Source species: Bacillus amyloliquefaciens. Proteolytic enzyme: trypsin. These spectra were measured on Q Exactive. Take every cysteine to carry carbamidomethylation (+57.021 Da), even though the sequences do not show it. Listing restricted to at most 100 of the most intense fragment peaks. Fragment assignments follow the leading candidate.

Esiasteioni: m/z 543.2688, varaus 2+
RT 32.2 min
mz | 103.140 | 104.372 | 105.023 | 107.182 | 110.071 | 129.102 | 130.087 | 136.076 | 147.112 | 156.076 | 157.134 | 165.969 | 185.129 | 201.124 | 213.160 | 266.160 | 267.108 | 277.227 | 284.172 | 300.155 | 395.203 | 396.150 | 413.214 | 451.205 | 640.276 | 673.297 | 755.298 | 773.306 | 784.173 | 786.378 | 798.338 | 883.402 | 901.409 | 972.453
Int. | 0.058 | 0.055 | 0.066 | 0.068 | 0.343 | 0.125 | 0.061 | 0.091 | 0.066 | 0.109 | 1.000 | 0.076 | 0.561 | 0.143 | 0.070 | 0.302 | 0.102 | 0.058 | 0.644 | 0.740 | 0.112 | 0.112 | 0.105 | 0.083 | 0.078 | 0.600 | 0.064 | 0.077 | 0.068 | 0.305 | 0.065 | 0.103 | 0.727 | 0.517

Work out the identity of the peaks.
y1	147.112
y2	284.172
y3	413.214
y5	673.297
y6	786.378
y7	901.409
y7 2+	451.205
y8	972.453
b2	185.129
b3	300.155
y1-H2O	129.102
y1-NH3	130.087
y2-H2O	266.160
y3-H2O	395.203
y7-H2O	883.402
a2	157.134
int(EH)	267.108
int(EEH)	396.150
Imm-H	110.071

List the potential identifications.
LADLMEEHK [99%]